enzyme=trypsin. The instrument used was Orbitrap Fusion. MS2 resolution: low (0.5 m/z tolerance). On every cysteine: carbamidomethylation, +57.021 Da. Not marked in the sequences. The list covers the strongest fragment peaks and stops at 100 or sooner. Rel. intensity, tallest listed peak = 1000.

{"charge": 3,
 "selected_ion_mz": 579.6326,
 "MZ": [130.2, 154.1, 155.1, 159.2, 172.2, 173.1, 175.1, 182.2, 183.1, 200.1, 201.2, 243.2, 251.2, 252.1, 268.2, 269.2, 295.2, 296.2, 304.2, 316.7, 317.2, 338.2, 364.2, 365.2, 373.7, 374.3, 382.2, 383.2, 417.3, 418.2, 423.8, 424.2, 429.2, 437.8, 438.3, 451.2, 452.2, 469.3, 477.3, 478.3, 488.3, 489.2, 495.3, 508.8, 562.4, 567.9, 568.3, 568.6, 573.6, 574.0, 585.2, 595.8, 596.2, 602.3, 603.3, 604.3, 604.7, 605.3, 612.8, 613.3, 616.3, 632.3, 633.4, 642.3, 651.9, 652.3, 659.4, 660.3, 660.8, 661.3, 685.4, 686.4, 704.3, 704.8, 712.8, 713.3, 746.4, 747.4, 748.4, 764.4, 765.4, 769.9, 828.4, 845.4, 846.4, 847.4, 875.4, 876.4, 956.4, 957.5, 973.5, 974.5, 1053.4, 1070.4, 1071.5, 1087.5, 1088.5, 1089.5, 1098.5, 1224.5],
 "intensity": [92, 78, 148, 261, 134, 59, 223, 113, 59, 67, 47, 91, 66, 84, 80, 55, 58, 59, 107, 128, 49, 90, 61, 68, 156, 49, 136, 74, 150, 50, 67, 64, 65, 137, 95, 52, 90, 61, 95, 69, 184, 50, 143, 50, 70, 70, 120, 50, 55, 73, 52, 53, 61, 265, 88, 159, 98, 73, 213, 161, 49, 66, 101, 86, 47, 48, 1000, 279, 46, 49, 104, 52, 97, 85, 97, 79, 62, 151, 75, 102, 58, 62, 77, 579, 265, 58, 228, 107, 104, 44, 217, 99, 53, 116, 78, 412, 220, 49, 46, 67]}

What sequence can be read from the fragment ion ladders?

The neutral mass of the precursor (m/z 579.6326, 3+) is 1735.876 Da.

Starting from water plus a proton (19.018), the y series reads from the C-terminus:
y1 175.1: +156.1 = R
y2 304.2: +129.1 = E
y3 417.3: +113.1 = L/I
y4 488.3: +71.0 = A
y5 602.3: +114.0 = N
y6 659.4: +57.1 = G
y7 845.4: +186.0 = W
y8 973.5: +128.1 = K/Q
y9 1087.5: +114.0 = N
y10 1224.5: +137.0 = H
Intact peptide (MH+) less the final y ion: 512.4 = an unresolved gap

The b series is read from the N-terminus and starts from a proton (1.007):
b2 200.1: +199.1 = a gap (could be A + K/Q, in either order)
b ion 764.4: +564.3 = an unresolved gap

The complement of y 1224.5 lies 313.3 from b 200.1: an unresolved gap

Result: [199.1 Da][313.3 Da]HN(K/Q)WGNALER, incomplete where a mass is shown. I and L are not distinguished.

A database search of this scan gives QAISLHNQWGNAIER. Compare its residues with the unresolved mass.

QA weighs 199.096, for the gap of 199.1.
ISL weighs 313.200, for the gap of 313.3.
Its calculated mass is 1735.875 Da, and the precursor gives 1735.876.

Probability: 0.99
Identified fragments: {"y1": 175.1, "y2": 304.2, "y3": 417.3, "y4": 488.3, "y5": 602.3, "y6": 659.4, "y7": 845.4, "y8": 973.5, "y9": 1087.5, "y10": 1224.5, "y10²⁺": 612.8, "y12²⁺": 712.8, "b2": 200.1, "b7": 764.4, "b10²⁺": 568.3, "y7-NH3": 828.4, "y8-NH3": 956.4, "b2-H2O": 182.2, "b3-H2O": 295.2, "b3-NH3": 296.2, "b4-H2O": 382.2, "b5-H2O": 495.3, "b6-H2O": 632.3, "b6-NH3": 633.4, "b7-H2O": 746.4, "b7-NH3": 747.4, "b7-H2O²⁺": 373.7, "b8-NH3": 875.4, "b8-H2O²⁺": 437.8, "a2": 172.2, "W immonium": 159.2, "y3 M+1": 418.2, "y4 M+1": 489.2, "y5 M+1": 603.3, "y6 M+1": 660.3, "b7-NH3 M+1": 748.4, "b7 M+1": 765.4, "y7 M+1": 846.4, "b8-NH3 M+1": 876.4, "y8-NH3 M+1": 957.5, "y8 M+1": 974.5, "y9 M+1": 1088.5}